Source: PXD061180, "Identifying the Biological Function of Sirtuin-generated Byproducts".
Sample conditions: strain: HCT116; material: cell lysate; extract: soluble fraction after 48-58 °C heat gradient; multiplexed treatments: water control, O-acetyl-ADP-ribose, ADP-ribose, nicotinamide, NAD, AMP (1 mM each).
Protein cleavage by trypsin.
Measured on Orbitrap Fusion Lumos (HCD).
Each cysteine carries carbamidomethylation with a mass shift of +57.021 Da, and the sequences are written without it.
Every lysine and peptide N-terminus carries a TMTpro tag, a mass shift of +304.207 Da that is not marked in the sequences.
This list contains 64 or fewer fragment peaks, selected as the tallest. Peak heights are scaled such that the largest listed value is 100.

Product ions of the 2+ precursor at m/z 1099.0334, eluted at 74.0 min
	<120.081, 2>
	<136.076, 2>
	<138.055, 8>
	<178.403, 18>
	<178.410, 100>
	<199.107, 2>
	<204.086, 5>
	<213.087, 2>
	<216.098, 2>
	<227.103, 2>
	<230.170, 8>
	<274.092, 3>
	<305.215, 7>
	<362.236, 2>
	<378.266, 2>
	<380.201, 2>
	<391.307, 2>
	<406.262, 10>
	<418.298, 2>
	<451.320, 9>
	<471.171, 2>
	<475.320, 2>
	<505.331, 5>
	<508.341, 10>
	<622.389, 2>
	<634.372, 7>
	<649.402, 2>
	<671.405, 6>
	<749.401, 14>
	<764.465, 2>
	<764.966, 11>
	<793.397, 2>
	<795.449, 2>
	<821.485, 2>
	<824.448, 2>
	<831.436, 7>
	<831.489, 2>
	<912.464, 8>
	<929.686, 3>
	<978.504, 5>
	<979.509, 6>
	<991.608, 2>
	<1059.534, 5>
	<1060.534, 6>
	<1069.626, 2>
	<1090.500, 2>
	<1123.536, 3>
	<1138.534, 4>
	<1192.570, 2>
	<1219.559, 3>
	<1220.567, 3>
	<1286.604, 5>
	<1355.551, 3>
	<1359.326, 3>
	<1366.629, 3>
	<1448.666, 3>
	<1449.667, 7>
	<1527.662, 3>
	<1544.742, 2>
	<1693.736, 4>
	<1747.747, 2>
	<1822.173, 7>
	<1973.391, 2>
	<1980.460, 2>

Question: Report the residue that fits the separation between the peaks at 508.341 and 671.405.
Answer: Observed difference: 163.064. Matching residue: tyrosine (Y). Residue mass: 163.063.

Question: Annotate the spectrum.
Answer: 749.401 b4, 508.341 y2, 406.262 b1, 451.320 y1, 912.464 b5, 831.436 y4, 634.372 b3, 305.215 cleaved tag, 671.405 y3, 979.509 y5 isotope, 1060.534 b6 isotope, 1059.534 b6, 978.504 y5, 505.331 b2, 1138.534 y6, 1220.567 b7 isotope, 1366.629 b8, 1448.666 y8, 1219.559 b7, 136.076 immonium Y, 120.081 immonium F, 471.171 internal-YFC, 378.266 a1

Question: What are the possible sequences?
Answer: TVEDYFCFCYGK
ID confidence: very strong
Close rivals: none close

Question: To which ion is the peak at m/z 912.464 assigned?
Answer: The ion b5 accounts for m/z 912.464: the first 5 residues (TVEDY), charge 1+.

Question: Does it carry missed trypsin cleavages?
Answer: Zero.

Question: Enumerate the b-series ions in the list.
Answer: b1, b2, b3, b4, b5, b6, b7 and b8.